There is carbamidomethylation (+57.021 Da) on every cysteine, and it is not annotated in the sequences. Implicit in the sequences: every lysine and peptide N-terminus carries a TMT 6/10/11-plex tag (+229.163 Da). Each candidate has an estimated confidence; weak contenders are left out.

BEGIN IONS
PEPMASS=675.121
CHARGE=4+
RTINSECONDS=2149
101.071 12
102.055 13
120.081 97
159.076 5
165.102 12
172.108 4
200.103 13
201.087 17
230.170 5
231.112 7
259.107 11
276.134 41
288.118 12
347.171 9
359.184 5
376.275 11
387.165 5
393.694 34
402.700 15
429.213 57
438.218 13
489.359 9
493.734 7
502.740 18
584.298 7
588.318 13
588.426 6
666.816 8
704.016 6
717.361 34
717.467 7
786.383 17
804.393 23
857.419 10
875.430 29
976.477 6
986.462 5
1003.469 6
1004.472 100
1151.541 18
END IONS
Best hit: EYFAQDKDHGTMVEVIK
Estimated probability: 0.90
Other candidates: none found
Theoretical neutral mass: 2696.4452 Da | Share of listed intensity explained: 24% | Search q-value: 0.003 | Neutral mass: 2696.455 Da | Residues whose order the peaks leave open: E1-T11, M12-V13
Explained peaks:
101.07  imm Q
102.06  imm E
120.08  imm F
230.17  cleaved tag
376.28  y1
489.36  y2
584.30  b11+++
588.43  y3
704.02  b14+++
717.47  y4

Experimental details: The biological material was derived from Oceanidesulfovibrio marinus. Proteins were subjected to digestion with trypsin. Recorded with HCD fragmentation (instrument: Q Exactive Plus).